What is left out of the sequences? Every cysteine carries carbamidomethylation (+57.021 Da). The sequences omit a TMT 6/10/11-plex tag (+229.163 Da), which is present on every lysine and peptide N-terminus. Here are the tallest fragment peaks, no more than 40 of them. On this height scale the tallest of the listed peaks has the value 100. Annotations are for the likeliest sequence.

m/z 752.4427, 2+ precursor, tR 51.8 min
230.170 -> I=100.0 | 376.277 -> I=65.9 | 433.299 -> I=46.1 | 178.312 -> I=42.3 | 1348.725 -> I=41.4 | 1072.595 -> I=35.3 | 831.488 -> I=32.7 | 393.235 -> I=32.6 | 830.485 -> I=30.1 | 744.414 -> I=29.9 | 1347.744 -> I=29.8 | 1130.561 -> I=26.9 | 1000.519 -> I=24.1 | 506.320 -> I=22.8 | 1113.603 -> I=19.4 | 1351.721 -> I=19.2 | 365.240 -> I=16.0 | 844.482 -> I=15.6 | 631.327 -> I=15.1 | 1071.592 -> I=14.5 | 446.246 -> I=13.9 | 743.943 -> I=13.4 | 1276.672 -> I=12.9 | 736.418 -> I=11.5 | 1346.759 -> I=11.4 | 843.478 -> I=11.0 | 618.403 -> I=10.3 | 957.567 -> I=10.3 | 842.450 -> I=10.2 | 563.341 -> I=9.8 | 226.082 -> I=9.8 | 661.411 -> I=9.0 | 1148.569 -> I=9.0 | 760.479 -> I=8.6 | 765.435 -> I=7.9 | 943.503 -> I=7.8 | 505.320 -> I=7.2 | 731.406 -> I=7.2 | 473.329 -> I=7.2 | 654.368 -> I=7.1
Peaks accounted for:
376.28: y1 +K
433.30: y2 +G
661.41: y4 +ID
760.48: y5 +V
446.25: b2 +SE
631.33: b5 +GGA
744.41: b6 +I
843.48: b7 +V
1071.59: b9 +ID
230.17: intact tag
Ranking:
- SEGGAIVIDGK (almost certain)
Formula: C60[13C]8H116N14[15N]2O21; Error: -0.1 ppm; Neutral mass: 1502.871 Da; Stretches of unproven order: S1-E2, G3-A5, I8-D9
Probable co-eluting peptide: YLGTTSYDK [z=2] - b2 506.32, b3 563.34, y3 654.37, b5 765.44, y5 842.45, y6 943.50, y7 1000.52, y8 1113.60, b8 1130.56

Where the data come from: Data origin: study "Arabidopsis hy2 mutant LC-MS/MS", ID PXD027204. The analysed material came from Arabidopsis thaliana. Experimental condition: strain: Col-4; material: seedlings; genotype: wild type; medium: half-strength Murashige and Skoog, 1% sucrose, agar; fraction: 5. Proteins were proteolysed with trypsin. Acquisition: HCD on Orbitrap Fusion Lumos.